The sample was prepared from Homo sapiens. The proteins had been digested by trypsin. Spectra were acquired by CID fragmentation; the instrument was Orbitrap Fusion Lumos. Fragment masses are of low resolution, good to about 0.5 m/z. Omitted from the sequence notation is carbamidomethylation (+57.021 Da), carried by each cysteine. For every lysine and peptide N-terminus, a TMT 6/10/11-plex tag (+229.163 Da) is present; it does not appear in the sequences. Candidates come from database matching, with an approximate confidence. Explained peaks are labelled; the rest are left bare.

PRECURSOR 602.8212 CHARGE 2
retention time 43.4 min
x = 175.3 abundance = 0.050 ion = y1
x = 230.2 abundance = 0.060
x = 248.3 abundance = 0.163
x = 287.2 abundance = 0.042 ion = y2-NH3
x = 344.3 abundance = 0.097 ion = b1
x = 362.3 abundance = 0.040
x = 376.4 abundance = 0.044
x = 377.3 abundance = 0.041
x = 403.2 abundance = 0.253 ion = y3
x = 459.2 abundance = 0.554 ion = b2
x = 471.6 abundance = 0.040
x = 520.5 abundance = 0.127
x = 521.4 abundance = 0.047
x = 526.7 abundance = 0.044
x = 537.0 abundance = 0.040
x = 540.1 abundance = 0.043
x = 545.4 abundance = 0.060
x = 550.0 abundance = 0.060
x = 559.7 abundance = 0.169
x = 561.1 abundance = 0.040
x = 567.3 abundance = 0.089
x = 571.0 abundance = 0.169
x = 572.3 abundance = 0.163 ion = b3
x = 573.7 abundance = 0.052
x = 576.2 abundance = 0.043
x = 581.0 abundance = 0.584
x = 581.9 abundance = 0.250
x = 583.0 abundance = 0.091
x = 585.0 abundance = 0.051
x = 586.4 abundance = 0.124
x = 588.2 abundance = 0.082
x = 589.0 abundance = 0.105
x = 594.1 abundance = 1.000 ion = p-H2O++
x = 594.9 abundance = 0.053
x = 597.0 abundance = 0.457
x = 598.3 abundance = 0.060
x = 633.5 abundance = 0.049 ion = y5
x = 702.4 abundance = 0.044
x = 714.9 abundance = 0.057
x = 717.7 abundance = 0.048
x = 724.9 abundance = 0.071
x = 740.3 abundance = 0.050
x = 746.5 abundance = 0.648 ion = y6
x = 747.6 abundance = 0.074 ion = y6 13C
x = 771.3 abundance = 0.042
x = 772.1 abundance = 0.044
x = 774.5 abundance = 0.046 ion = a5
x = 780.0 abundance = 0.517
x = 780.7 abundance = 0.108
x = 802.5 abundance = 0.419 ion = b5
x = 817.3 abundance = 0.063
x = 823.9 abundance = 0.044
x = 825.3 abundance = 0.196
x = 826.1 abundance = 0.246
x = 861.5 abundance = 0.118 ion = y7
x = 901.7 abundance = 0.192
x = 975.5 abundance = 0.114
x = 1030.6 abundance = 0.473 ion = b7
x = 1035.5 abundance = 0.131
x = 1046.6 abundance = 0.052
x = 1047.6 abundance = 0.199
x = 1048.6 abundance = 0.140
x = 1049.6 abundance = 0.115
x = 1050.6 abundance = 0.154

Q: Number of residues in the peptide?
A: A total of 8 residues.

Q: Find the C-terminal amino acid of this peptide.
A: Arginine [R].

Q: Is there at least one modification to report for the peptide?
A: The answer is no.

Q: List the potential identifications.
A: NDLTEVER
Confidence in the match: 99%
Runners-up: none found

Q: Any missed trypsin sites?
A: None present.